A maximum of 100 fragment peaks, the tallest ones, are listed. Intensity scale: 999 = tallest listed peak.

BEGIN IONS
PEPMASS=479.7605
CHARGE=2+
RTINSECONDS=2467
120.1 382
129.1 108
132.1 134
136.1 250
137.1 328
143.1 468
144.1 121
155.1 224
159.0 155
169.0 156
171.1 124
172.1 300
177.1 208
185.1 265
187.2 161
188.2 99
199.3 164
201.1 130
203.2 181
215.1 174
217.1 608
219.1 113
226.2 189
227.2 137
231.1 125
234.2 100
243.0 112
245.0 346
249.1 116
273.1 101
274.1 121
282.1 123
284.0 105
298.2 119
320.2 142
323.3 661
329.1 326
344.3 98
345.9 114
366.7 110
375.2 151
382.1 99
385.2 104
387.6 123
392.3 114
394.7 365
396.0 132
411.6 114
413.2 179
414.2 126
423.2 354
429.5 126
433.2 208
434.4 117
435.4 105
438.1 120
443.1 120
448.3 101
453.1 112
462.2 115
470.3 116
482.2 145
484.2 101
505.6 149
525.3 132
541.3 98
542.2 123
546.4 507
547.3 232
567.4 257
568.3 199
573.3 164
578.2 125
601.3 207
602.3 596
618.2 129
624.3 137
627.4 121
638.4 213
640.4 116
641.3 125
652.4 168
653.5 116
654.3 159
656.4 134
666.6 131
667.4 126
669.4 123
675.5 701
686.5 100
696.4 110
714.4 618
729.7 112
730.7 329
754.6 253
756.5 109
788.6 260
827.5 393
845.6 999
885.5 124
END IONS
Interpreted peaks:
m/z 155.1: y1 +K[Label:13C(6)15N(2)]
m/z 226.2: y2 +A
m/z 323.3: y3 +P
m/z 601.3: y5 +YD
m/z 714.4: y6 +I
m/z 827.5: y7 +L
m/z 245.0: b2 +ML
m/z 137.1: y1-H2O
m/z 696.4: y6-H2O
m/z 217.1: a2
m/z 136.1: Y immonium
Best hit: MLIYDPAK[Label:13C(6)15N(2)]
Chance of being right: 0.99
Formula: C38[13C]6H71N7[15N]2O12S
From protein: Cyclin-dependent kinase 1 (CDK1, P06493)
Position in protein: 267-274
Organism: Homo sapiens
Precursor neutral mass: 957.506 Da

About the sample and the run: The origin of the sample is Homo sapiens. Proteins were proteolysed with trypsin. Tandem mass spectra were obtained on Orbitrap Ascend by means of HCD fragmentation. Expect fragment mass errors of up to 0.5 m/z.